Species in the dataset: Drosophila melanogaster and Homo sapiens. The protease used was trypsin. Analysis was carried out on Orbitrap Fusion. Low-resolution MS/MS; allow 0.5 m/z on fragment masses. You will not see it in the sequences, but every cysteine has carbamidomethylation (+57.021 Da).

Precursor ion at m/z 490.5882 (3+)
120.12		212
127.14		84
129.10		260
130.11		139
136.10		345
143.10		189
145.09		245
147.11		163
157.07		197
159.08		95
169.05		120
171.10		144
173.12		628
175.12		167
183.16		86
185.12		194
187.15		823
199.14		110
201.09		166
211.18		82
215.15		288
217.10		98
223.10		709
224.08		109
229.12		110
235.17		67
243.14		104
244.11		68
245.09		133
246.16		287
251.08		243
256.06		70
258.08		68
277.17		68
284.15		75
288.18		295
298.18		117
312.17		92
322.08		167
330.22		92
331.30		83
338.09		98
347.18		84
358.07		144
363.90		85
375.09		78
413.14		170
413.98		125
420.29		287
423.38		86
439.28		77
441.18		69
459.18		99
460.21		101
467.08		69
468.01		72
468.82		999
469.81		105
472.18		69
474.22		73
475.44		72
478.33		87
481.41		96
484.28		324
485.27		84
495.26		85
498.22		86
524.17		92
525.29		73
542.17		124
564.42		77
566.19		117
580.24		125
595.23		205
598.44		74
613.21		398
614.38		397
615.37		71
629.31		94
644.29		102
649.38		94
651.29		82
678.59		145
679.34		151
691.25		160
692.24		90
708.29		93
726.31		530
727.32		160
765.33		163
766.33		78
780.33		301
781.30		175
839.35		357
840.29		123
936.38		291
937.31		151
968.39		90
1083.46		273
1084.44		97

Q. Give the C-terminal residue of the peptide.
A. It is lysine (K).

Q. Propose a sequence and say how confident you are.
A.
  ATTLDEILEAHEK (confidence 99%)

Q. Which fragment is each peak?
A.
173.12,b2
726.31,y6
613.21,y5
839.35,y7
484.28,y4
420.29,y7^2 or b8-18^2
1083.46,y9
595.23,y5-18
413.14,y3
147.11,y1
727.32,y6+i
542.17,y9^2
840.29,y7+i
1084.44,y9+i
649.38,y11^2
968.39,y8 or b9-18
363.90,y6^2 or b7-18^2
485.27,y4+i
474.22,a5
256.06,b3-18
258.08,y2-18

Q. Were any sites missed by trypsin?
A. Missed cleavages: none.

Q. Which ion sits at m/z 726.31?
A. Peak at m/z 726.31, assigned y6: the last 6 residues (LEAHEK), charge 1+.

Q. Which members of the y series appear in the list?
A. y1, y3, y4, y5, y6, y7, y9 and y11.